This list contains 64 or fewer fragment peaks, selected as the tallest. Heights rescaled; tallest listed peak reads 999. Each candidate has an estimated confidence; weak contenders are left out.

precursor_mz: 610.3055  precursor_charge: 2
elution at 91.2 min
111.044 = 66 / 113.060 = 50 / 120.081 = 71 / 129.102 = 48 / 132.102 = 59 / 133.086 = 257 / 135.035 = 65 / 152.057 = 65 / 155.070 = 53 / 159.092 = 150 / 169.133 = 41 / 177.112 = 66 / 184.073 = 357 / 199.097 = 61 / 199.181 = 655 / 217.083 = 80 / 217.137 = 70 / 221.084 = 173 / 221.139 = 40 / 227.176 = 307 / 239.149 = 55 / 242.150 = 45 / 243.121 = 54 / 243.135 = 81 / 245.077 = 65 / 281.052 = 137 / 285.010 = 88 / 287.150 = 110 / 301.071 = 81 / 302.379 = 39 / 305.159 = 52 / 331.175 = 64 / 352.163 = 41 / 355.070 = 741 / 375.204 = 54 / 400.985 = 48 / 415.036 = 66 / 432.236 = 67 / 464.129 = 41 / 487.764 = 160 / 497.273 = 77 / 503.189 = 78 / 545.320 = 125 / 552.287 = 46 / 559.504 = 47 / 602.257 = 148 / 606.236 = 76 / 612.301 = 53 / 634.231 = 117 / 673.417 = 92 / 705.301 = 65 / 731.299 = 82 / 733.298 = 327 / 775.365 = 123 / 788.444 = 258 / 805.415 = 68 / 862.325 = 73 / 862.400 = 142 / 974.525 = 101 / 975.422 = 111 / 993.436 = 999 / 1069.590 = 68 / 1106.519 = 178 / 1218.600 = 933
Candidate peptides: {"ILMSYDHVEL": "99%"}
Modifications: none | Chemical formula: C55H86N12O17S | Calculated monoisotopic mass: 1218.5955 Da | Mass error: +0.8 ppm | Intensity explained: 32% | Order not shown by the fragments: H7-E9
Peaks accounted for:
111.044 = 66 unknown / 113.060 = 50 unknown / 120.081 = 71 unknown / 129.102 = 48 unknown / 132.102 = 59 y1 / 133.086 = 257 unknown / 135.035 = 65 unknown / 152.057 = 65 unknown / 155.070 = 53 unknown / 159.092 = 150 unknown / 169.133 = 41 unknown / 177.112 = 66 unknown / 184.073 = 357 unknown / 199.097 = 61 unknown / 199.181 = 655 a2 / 217.083 = 80 unknown / 217.137 = 70 unknown / 221.084 = 173 unknown / 221.139 = 40 unknown / 227.176 = 307 b2 / 239.149 = 55 unknown / 242.150 = 45 unknown / 243.121 = 54 unknown / 243.135 = 81 y2-H2O / 245.077 = 65 unknown / 281.052 = 137 unknown / 285.010 = 88 unknown / 287.150 = 110 unknown / 301.071 = 81 unknown / 302.379 = 39 unknown / 305.159 = 52 unknown / 331.175 = 64 unknown / 352.163 = 41 internal DHV / 355.070 = 741 unknown / 375.204 = 54 unknown / 400.985 = 48 unknown / 415.036 = 66 unknown / 432.236 = 67 unknown / 464.129 = 41 unknown / 487.764 = 160 unknown / 497.273 = 77 y4 / 503.189 = 78 internal SYDH / 545.320 = 125 unknown / 552.287 = 46 unknown / 559.504 = 47 unknown / 602.257 = 148 unknown / 606.236 = 76 unknown / 612.301 = 53 y5 / 634.231 = 117 unknown / 673.417 = 92 unknown / 705.301 = 65 unknown / 731.299 = 82 unknown / 733.298 = 327 unknown / 775.365 = 123 y6 / 788.444 = 258 unknown / 805.415 = 68 unknown / 862.325 = 73 unknown / 862.400 = 142 y7 / 974.525 = 101 unknown / 975.422 = 111 y8-H2O / 993.436 = 999 y8 / 1069.590 = 68 unknown / 1106.519 = 178 y9 / 1218.600 = 933 unknown

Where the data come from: Species of origin: Homo sapiens. Recorded for this sample: material: primary tumor tissue (rectum); clinical group: rectum adenocarcinoma; extract: HLA class I peptides (W6/32 immunoprecipitation). Data were acquired on peptides that had not been treated with a protease. Source instrument: Orbitrap Ascend.